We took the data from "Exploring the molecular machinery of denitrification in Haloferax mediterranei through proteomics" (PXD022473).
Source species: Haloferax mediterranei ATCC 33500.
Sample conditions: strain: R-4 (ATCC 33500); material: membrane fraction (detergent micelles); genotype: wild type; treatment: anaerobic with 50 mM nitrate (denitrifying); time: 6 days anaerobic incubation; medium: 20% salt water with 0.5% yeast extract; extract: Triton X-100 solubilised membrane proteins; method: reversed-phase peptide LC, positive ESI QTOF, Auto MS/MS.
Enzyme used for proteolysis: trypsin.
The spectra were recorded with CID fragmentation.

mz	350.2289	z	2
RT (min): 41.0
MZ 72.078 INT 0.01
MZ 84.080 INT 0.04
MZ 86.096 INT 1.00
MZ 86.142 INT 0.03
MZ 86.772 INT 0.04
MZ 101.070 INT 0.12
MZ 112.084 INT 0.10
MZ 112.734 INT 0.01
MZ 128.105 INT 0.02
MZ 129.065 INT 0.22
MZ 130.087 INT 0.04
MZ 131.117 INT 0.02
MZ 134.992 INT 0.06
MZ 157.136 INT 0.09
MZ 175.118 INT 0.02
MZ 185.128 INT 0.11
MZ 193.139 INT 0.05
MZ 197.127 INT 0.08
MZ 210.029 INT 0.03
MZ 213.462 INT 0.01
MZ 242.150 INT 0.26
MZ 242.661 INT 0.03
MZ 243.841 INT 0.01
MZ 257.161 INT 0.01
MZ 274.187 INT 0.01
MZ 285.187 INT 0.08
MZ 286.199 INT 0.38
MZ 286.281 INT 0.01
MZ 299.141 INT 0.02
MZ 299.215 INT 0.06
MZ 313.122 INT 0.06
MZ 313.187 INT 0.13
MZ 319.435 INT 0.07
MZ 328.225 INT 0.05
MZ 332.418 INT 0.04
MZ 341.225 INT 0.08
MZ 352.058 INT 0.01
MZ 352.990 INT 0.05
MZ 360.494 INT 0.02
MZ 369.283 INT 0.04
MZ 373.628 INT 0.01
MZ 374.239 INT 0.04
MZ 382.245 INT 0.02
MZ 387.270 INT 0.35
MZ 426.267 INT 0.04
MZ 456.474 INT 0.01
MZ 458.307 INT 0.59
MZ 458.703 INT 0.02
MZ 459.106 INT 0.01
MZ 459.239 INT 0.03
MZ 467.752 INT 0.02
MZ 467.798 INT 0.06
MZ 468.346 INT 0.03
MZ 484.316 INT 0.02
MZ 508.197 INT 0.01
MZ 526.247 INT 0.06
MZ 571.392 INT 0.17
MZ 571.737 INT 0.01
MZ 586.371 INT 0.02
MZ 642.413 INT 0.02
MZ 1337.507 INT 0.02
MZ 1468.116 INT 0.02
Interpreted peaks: 86.096 = Imm-L/I, 101.070 = a2, 129.065 = b2, 175.118 = y1, 185.128 = internal AL, 242.150 = b3, 257.161 = y2-NH3, 274.187 = y2, 286.199 = y5++, 313.187 = b4, 341.225 = parent-H2O++, 387.270 = y3, 426.267 = b5, 458.307 = y4, 571.392 = y5
Peptide candidates:
1) GALALVR (confident, 99%)
PTMs: none
Theoretical neutral mass: 698.4439 Da
Share of listed intensity explained: 68%
Bond coverage: 5 of 6
Protein: Transcription regulator (HFX_0165, I3R0Z6)
Position in protein: 69-75
Measured neutral mass: 698.443 Da